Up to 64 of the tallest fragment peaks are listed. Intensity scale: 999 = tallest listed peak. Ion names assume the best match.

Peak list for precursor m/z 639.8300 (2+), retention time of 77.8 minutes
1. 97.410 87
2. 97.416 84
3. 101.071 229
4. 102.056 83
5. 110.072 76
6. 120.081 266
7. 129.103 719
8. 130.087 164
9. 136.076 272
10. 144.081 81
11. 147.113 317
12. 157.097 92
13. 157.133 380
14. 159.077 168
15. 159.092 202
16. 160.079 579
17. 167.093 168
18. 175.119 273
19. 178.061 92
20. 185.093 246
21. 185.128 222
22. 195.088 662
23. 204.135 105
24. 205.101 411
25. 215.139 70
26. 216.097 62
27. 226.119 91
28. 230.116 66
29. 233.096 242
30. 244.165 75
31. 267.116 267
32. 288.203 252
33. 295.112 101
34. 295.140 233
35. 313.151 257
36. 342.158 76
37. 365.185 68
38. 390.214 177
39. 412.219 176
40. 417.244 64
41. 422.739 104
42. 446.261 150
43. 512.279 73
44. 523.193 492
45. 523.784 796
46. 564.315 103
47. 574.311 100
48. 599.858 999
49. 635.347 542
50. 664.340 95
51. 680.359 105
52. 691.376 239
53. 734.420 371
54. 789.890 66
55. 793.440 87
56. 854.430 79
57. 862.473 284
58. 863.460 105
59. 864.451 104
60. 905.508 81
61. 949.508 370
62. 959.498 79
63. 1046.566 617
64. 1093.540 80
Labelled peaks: 523.784 -> y9²⁺, 1046.566 -> y9, 635.347 -> y5, 205.101 -> a2, 734.420 -> y6, 949.508 -> y8, 862.473 -> y7, 175.119 -> y1, 120.081 -> immonium F, 313.151 -> int. PSQ, 288.203 -> y2, 233.096 -> b2, 295.140 -> int. PSQ-H2O, 101.071 -> immonium Q, 412.219 -> int. PSQV, 422.739 -> y7-H2O²⁺, 564.315 -> y4, 574.311 -> y10²⁺, 102.056 -> immonium E, 417.244 -> y3
Call: MTPSQVAFEIR
Estimated confidence: confident, 99%
Mods: none; Molecular formula: C56H91N15O17S; Theoretical neutral mass: 1277.6438 Da; Bonds covered: 10 of 10; Protein's organism: Homo sapiens

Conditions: The biological source of the sample is Homo sapiens. Experimental condition: material: cord blood-derived erythroid cells; fraction: SCX fraction 3; method: Q Exactive, label-free. The protease here was trypsin. Peptide fragmentation: HCD.